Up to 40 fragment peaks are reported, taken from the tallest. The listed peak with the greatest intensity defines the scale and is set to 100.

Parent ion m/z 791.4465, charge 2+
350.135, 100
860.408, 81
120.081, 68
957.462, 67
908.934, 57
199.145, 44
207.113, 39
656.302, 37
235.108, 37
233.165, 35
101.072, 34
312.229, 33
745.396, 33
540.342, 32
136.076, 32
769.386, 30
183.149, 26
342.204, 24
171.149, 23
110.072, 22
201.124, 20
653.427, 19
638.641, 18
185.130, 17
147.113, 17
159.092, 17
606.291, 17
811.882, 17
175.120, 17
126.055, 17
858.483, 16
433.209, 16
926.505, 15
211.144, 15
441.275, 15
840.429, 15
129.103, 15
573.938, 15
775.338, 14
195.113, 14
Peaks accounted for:
199.145 → b2
101.072 → immonium Q
312.229 → b3
745.396 → y8
540.342 → b5
171.149 → a2
653.427 → b6
ID: VVLLDLPSSQGAQLAA
P(correct): 75%
Runners-up: nothing close

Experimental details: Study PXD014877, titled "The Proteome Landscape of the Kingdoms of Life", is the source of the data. Sample details: organism: Gallus gallus; fraction: high-pH fraction 7. Cleavage enzyme: trypsin. The mass spectrometer used was Q Exactive, with HCD as the fragmentation method.